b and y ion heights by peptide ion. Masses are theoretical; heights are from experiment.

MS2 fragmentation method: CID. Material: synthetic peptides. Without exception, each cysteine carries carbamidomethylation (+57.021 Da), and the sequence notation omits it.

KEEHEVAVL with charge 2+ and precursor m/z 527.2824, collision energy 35
231.170[4][y(2)] 376.682[3][b(6)^2]
398.714[2][y(7)^2] 412.201[27][b(7)^2]
461.735[100][b(8)^2] 653.289[2][b(5)]
752.357[6][b(6)] 823.394[12][b(7)]
922.463[4][b(8)]

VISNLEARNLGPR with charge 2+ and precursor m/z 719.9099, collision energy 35
213.160[16][b(2)] 272.172[16][y(2)]
300.192[11][b(3)] 329.193[21][y(3)]
392.233[58][y(7)^2] 414.235[16][b(4)]
442.277[18][y(4)] 456.754[16][y(8)^2]
499.275[11][b(9)^2] 513.296[13][y(9)^2]
527.319[11][b(5)] 556.320[45][y(5)]
570.318[11][y(10)^2] 584.328[18][b(11)^2]
613.834[16][y(11)^2] 656.361[100][b(6)]
670.376[16][y(12)^2] 712.421[18][y(6)]
783.458[34][y(7)] 883.500[18][b(8)]
997.543[13][b(9)] 1110.627[24][b(10)]
1167.648[32][b(11)] 1226.660[3][y(11)]
1264.701[8][b(12)]

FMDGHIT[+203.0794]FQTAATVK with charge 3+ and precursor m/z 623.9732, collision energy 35
246.181[2][y(2)] 279.116[3][b(2)]
294.615[1][b(5)^2] 347.229[2][y(3)]
394.143[1][b(3)] 418.266[3][y(4)]
433.243[1][y(8)^2] 489.303[3][y(5)]
503.221[100][b(7)^2] 576.755[2][b(8)^2]
585.306[4][y(9)^2] 588.224[5][b(5)]
590.351[9][y(6)] 641.848[1][y(10)^2]
691.308[1][b(10)^2] 701.308[5][b(6)]
710.378[1][y(11)^2] 718.409[3][y(7)]
726.827[2][b(11)^2] 762.345[2][b(12)^2]
796.402[20][y(13)^2] 812.869[3][b(13)^2]
861.922[2][y(14)^2] 862.403[1][b(14)^2]
865.478[2][y(8)] 1005.435[15][b(7)]